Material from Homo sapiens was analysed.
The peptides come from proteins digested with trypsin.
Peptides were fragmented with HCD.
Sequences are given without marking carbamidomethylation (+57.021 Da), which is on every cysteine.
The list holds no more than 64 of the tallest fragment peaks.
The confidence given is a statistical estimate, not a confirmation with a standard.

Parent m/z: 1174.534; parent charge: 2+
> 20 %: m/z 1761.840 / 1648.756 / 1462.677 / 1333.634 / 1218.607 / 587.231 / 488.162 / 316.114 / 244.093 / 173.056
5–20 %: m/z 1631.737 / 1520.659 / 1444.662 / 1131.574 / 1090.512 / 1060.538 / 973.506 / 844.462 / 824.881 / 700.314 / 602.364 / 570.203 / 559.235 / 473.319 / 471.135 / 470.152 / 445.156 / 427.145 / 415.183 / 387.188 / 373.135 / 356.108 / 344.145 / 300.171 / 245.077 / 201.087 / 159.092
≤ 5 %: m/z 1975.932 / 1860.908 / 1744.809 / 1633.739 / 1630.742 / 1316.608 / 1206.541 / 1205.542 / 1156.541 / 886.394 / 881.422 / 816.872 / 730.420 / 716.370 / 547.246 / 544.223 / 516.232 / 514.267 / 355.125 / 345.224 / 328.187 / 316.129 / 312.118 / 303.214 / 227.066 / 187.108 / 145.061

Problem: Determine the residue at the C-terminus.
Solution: Lysine (K).

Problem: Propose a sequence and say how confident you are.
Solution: (carb)-EAEDVIWEDSASENQEGLRK (very high)

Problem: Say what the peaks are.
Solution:
* 488.162 = b4
* 1648.756 = y14
* 587.231 = b5
* 316.114 = int(AED)
* 1462.677 = y13
* 1333.634 = y12
* 1761.840 = y15
* 1218.607 = y11
* 173.056 = b1
* 244.093 = b2
* 1060.538 = y9
* 373.135 = b3
* 473.319 = y4
* 844.462 = y7
* 1131.574 = y10
* 415.183 = int(AEDV)
* 824.881 = y14(2+)
* 1631.737 = y14-17
* 1444.662 = y13-18
* 344.145 = int(EDV)
* 559.235 = a5
* 201.087 = int(AE)
* 470.152 = b4-18
* 700.314 = b6
* 245.077 = int(ED)
* 159.092 = immonium W
* 602.364 = y5
* 973.506 = y8
* 300.171 = int(IW)
* 730.420 = y6
* 355.125 = b3-18
* 514.267 = int(DVIW)
* 1316.608 = y12-17
* 1744.809 = y15-17
* 303.214 = y2
* 1860.908 = y16
* 145.061 = a1
* 881.422 = y15(2+)
* 227.066 = int(ED-18)
* 886.394 = b7
* 1975.932 = y17
* 1630.742 = y14-18
* 316.129 = int(WE)
* 328.187 = int(DVI)

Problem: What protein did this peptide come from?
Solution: Ribonuclease H2 subunit A (RNASEH2A, O75792), residues 248 to 267.

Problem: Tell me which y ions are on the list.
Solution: y2, y4, y5, y6, y7, y8, y9, y10, y11, y12, y13, y14, y15, y16 and y17.